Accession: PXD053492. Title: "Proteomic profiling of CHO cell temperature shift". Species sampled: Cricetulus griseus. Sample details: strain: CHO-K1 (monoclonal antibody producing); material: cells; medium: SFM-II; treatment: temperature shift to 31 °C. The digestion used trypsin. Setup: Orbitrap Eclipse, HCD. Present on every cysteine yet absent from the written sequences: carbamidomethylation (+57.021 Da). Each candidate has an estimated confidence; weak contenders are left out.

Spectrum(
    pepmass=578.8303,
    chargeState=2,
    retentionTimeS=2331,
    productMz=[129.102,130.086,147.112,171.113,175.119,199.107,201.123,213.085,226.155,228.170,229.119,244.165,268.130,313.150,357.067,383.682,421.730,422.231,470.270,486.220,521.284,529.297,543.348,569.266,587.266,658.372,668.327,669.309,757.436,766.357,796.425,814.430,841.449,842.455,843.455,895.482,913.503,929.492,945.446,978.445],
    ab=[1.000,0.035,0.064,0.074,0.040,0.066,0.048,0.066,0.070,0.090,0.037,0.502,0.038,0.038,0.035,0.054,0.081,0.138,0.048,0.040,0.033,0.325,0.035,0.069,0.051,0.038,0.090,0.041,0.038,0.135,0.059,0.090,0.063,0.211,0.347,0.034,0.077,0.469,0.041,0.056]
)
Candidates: {"VKGDVDVTVPK": 0.98}
Mods: none
Chemical formula: C51H89N13O17
Theoretical neutral mass: 1155.6499 Da
Intensity explained: 60%
Cleavages seen: 8 of 10
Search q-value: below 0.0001
Protein's organism: Cricetulus griseus
Residues whose order the peaks leave open: G3-D4, V7-T8
Peak annotations: 129.102 -> y1-H2O | 130.086 -> y1-NH3 | 147.112 -> y1 | 226.155 -> y2-H2O | 228.170 -> b2 | 244.165 -> y2 | 529.297 -> y10++ | 543.348 -> y5 | 658.372 -> y6 | 757.436 -> y7 | 796.425 -> b8-H2O | 814.430 -> b8 | 895.482 -> b9-H2O | 913.503 -> b9 | 929.492 -> y9